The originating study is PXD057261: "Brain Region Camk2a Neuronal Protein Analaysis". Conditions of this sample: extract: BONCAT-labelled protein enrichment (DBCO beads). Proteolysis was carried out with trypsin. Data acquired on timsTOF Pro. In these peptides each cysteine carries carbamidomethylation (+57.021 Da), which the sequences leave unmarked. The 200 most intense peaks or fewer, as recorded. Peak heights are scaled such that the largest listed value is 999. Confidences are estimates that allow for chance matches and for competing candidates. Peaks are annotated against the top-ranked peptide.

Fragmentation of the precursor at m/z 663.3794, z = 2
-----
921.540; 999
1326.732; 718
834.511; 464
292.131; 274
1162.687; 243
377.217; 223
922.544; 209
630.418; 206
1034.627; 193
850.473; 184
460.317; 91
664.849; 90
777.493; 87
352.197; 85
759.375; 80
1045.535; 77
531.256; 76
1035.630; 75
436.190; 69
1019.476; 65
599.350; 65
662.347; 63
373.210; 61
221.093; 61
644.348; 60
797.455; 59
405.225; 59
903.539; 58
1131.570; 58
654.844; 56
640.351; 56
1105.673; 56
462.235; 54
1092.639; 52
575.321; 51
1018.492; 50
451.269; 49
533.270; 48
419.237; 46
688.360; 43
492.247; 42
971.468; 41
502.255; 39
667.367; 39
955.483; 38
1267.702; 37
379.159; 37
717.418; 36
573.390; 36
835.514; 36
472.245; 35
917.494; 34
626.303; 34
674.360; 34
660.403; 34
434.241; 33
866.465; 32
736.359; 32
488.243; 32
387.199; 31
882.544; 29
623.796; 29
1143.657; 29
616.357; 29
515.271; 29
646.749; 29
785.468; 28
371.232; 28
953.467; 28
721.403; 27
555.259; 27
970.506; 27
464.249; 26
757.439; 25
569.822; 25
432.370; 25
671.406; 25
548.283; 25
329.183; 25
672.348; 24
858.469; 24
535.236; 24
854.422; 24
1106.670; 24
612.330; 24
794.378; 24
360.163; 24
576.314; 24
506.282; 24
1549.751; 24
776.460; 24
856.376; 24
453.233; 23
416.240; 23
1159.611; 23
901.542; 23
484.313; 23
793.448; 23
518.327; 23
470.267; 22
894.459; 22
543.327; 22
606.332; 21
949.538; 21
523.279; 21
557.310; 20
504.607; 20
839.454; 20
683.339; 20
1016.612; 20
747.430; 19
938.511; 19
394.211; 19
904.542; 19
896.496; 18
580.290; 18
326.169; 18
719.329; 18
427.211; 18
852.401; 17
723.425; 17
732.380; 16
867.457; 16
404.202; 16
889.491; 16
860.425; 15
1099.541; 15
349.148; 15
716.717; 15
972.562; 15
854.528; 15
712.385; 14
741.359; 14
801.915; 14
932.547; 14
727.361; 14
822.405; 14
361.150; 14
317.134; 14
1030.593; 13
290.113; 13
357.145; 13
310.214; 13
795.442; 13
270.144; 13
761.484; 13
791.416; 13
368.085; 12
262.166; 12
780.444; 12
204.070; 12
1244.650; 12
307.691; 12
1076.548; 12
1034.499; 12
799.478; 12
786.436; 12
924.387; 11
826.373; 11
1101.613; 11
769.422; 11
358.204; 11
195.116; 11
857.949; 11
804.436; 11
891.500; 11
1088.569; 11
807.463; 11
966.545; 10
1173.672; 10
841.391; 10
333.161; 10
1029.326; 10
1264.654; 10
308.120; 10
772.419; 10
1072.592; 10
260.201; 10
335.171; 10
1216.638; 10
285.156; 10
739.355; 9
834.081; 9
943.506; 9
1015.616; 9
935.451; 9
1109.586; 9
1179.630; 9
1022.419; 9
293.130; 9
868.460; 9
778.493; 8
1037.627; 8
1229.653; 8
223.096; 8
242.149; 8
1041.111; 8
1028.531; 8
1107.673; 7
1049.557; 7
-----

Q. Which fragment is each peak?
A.
* 221.093 = b2
* 242.149 = int. GAI
* 260.201 = y2
* 292.131 = b3
* 329.183 = int. GAIS
* 371.232 = int. GLSL
* 387.199 = b4-H2O
* 460.317 = y4
* 464.249 = a5
* 492.247 = b5
* 531.256 = b6-H2O
* 573.390 = y5
* 630.418 = y6
* 777.493 = y7
* 778.493 = y7 M+1
* 834.511 = y8
* 835.514 = y8 M+1
* 903.539 = y9-H2O
* 904.542 = y9-H2O M+1
* 921.540 = y9
* 922.544 = y9 M+1
* 935.451 = b10-H2O
* 953.467 = b10
* 1016.612 = y10-H2O
* 1034.627 = y10
* 1035.630 = y10 M+1
* 1105.673 = y11
* 1106.670 = y11 M+1
* 1107.673 = y11 M+2
* 1162.687 = y12
* 1179.630 = b12

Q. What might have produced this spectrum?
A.
#1 YGAISGFGLSLIK | 99%

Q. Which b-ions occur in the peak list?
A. b2, b3, b5, b10 and b12.

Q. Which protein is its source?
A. NEDD4 family-interacting protein 1 (Ndfip1, Q8R0W6), residues 147 to 159.